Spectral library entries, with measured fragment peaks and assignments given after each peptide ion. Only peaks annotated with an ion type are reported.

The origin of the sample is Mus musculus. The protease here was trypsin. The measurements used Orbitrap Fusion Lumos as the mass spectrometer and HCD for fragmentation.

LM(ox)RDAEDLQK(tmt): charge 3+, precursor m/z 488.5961
201.12 12 int. DL-CO
227.07 1 int. ED-H2O
229.12 1 int. DL
230.17 24 tag ion
244.16 10 y2-NH3²⁺
245.08 2 int. ED
252.67 2 y2²⁺
266.63 4 b4²⁺
353.23 2 b3-CH4SO
359.25 2 y1-NH3
366.67 4 b6²⁺
376.28 99 y1
415.18 2 b7-H2O²⁺
417.23 2 b3
419.17 2 int. M(ox)RD
424.18 8 b7²⁺
468.26 6 b4-CH4SO
472.22 2 b8-NH3²⁺
486.32 7 y2-H2O
490.21 2 int. M(ox)RDA
504.33 74 y2
532.25 7 b4
539.29 4 b5-CH4SO
575.30 4 a5
600.39 2 y3-NH3
602.33 2 y8²⁺
603.29 7 b5
617.42 11 y3
668.34 15 b6-CH4SO
704.34 4 a6
715.42 2 y4-NH3
732.33 11 b6
732.45 5 y4
783.36 100 b7-CH4SO
829.35 7 b7-H2O
847.36 63 b7
896.45 6 b8-CH4SO
960.44 3 b8
Posterior probability: 0.99

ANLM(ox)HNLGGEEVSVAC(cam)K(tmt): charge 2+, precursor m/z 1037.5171
169.06 4 b2-NH3
186.09 36 b2
224.11 6 int. HN-CO
228.13 7 int. NL
230.17 50 tag ion
252.11 27 int. HN
285.10 4 int. M(ox)H
299.17 31 b3
365.19 6 int. HNL
376.28 31 y1
382.21 4 b4-CH4SO
422.21 5 int. HNLG
446.21 14 b4
512.23 6 int. NLM(ox)H
519.27 17 b5-CH4SO
536.31 57 y2
555.27 16 a5
583.27 13 b5
607.34 100 y3
633.31 26 b6-CH4SO
669.31 7 a6
697.31 17 b6
706.41 39 y4
746.39 9 y12²⁺
793.44 85 y5
810.39 6 b7
814.92 7 y13²⁺
892.51 32 y6
1003.54 5 y7-H2O
1021.55 25 y7
1022.56 25 y7 M+1
1150.60 12 y8
1151.60 14 y8 M+1
1207.62 28 y9
1208.62 33 y9 M+1
1264.64 75 y10
1265.64 96 y10 M+1
1377.72 28 y11
1474.74 10 y12-NH3
1475.73 10 y12-NH3 M+1
1491.76 21 y12
1628.83 7 y13
Posterior probability: 0.99

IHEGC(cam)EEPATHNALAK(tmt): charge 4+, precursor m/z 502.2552
133.04 4 Imm-C(cam)
141.10 3 int. PA-CO
169.10 4 int. PA
211.12 4 int. TH-CO
223.16 6 a2
230.17 14 tag ion
239.11 12 int. TH
241.08 13 int. EE-H2O
249.10 2 int. HE-H2O
251.15 41 b2
252.11 9 int. HN
252.13 2 int. PAT-H2O
259.09 4 int. EE
267.11 9 int. HE
270.14 4 int. PAT
290.08 3 int. C(cam)E
306.12 5 int. HEG-H2O
323.15 4 int. HNA
324.13 4 int. HEG
329.09 4 int. EGC(cam)-H2O
347.10 5 int. EGC(cam)
353.16 5 int. THN
362.18 3 b3-H2O
376.28 45 y1
380.19 23 b3
407.20 9 int. PATH
424.19 7 int. ATHN
433.26 3 y6-NH3²⁺
436.23 3 int. HNAL
437.21 12 b4
441.77 17 y6²⁺
447.31 100 y2
476.14 2 int. EGC(cam)E
484.16 6 int. HEGC(cam)
492.30 6 y7²⁺
521.25 9 int. PATHN
527.81 6 y8²⁺
560.40 47 y3
567.34 5 y9-H2O²⁺
569.25 11 a5
576.34 30 y9²⁺
592.28 14 int. PATHNA
597.25 27 b5
631.43 49 y4
631.86 4 y10-H2O²⁺
688.29 3 b12²⁺
698.29 10 a6
708.28 3 b6-H2O
726.29 32 b6
728.45 7 y5-NH3
745.48 62 y5
827.33 3 a7
855.33 10 b7
882.53 8 y6
983.58 2 y7
1106.46 2 b10-H2O
Posterior probability: 0.99